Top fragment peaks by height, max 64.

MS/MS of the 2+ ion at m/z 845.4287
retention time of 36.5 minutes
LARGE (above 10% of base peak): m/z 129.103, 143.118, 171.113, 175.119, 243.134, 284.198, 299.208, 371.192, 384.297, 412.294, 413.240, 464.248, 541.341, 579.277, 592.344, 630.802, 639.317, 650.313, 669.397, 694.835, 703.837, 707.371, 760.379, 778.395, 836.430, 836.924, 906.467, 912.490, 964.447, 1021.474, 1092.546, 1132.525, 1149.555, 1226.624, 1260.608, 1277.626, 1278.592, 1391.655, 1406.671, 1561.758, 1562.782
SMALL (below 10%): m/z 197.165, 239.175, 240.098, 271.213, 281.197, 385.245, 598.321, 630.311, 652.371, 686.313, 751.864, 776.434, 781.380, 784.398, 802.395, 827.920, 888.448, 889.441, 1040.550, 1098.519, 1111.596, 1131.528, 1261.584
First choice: KGILEQGWQADSTTR
Match probability: 0.99
Mods: none | Formula: C72H116N22O25 | Theoretical neutral mass: 1688.8482 Da | Precursor mass error: -3.2 ppm | Intensity explained: 51% | Protein match: COP9 signalosome complex subunit 8 (COPS8, Q99627) | Position in protein: 146-160 | Precursor neutral mass: 1688.843 Da | Order not fixed by the main ion series: G2-I3, S12-T14
Ion assignments:
y9	1021.474
y4	464.248
precursor-NH3++	836.924
y11	1278.592
int(GIL)	284.198
y12	1391.655
b3	299.208
precursor-H2O++	836.430
int(LE)	243.134
y6	650.313
b5	541.341
int(GI)	171.113
b11	1226.624
b4	412.294
int(GI-CO)	143.118
y8	964.447
int(GILE)	413.240
y14	1561.758
y5	579.277
b6	669.397
int(LEQ)	371.192
b8	912.490
a4	384.297
y1	175.119
b3-H2O	281.197
b9	1040.550
b10	1111.596
a3	271.213
y10-H2O	1131.528
y14++	781.380
b6-NH3	652.371

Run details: The sample comes from Homo sapiens. Fragment ions were generated by HCD.